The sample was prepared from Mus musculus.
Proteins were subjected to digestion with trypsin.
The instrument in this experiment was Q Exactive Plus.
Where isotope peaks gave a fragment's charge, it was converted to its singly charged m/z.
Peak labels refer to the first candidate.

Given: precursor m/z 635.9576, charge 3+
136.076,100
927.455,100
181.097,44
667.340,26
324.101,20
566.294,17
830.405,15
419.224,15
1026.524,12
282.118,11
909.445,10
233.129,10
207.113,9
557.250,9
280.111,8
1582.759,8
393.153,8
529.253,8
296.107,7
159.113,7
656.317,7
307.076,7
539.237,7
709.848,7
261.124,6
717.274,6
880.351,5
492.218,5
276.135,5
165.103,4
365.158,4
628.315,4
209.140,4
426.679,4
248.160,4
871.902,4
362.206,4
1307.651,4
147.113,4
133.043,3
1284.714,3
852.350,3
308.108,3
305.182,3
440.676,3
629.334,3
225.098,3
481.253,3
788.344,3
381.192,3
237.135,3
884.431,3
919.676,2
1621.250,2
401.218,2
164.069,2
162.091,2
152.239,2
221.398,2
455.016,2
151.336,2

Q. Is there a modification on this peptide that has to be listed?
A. Yes, carbamidomethylation on C2.

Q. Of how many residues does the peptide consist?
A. The peptide has 17 residues.

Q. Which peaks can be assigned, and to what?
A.
y1 +K: 147.11
y2 +T: 248.16
y3 +G: 305.18
y4 +G: 362.21
y5 +G: 419.22
y6 +F: 566.29
y7 +T: 667.34
y8 +Y: 830.41
y9 +P: 927.46
y10 +V: 1026.52
y13 +GSH: 1307.65
y15 +FQ: 1582.76
y16^2 +C[+57.0215]: 871.90
b2 +YC[+57.0215]: 324.10
b7^2: 440.68
y5-18: 401.22
y9-18: 909.45
a2: 296.11
HV-28 internal: 209.14
SH internal: 225.10
PY-28 internal: 233.13
HV internal: 237.14
PY internal: 261.12
FQ internal: 276.14
C[+57.0215]F-28 internal: 280.11
GSH internal: 282.12
C[+57.0215]F internal: 308.11
immonium C(cam): 133.04
immonium Y: 136.08

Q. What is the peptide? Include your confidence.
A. YC[+57.0215]FQGSHVPYTFGGGTK (0.99)

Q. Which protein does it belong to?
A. Anti-HIV fusion peptide monocolonal anitbody light chain vFP7.03 (A0A2S0DFH2), residues 92 to 108 (not unique: other genes encoding it, 6).

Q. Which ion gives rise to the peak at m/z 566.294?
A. That peak, m/z 566.294, is y6: the last 6 residues (FGGGTK), charge 1+.